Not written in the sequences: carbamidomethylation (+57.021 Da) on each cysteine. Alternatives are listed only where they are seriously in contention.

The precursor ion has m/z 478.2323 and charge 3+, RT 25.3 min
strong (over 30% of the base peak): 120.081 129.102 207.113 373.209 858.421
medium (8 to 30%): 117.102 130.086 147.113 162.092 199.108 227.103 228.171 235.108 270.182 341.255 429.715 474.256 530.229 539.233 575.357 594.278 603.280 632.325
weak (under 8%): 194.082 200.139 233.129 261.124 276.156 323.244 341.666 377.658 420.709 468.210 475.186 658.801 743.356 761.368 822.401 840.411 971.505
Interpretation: VQPYLDEFQKK + a calcium ion in place of two protons (+37.947 Da) (site open)
P(correct): 0.40
Runners-up: NVTCVSRAGDPEK (0.15)
Observed mass: 1431.675 Da
Ions assigned (top candidate): 147.113 y1 | 603.280 y9++ | 129.102 y1-H2O | 130.086 y1-NH3 | 594.278 y9-H2O++ | 658.801 y10-NH3++ | 200.139 a2 | 120.081 imm. F

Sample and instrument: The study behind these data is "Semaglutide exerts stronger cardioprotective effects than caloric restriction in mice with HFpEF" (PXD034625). The biological source of the sample is Mus musculus. The sample: material: blood plasma. Proteins were cut into peptides with trypsin. Note that fragmentation was by HCD.